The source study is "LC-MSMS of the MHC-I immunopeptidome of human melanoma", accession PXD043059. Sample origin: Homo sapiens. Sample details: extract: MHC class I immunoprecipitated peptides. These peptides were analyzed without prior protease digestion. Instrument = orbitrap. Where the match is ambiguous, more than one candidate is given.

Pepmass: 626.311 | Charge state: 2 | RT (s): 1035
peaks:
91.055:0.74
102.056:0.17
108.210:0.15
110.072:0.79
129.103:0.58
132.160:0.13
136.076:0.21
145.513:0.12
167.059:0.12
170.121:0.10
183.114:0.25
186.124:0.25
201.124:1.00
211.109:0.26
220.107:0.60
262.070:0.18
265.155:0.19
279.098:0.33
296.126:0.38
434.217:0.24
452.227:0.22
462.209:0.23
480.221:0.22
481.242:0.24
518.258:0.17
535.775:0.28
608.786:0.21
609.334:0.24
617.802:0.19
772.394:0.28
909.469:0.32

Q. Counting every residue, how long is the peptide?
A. The peptide has 10 residues.

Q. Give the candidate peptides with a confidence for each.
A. EVNHYKGKNY (prob. 0.99)

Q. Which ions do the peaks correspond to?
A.
| m/z | ion |
|---|---|
| 201.124 | a2 |
| 110.072 | immonium H |
| 296.126 | y2 |
| 279.098 | y2-NH3 |
| 909.469 | y7 |
| 535.775 | b9++ |
| 772.394 | y6 |
| 211.109 | b2-H2O |
| 186.124 | int. KG |
| 481.242 | y4 |
| 609.334 | y5 |
| 462.209 | b4-H2O |
| 452.227 | a4 |
| 480.221 | b4 |
| 136.076 | immonium Y |
| 617.802 | p-NH3++ |
| 102.056 | a1 |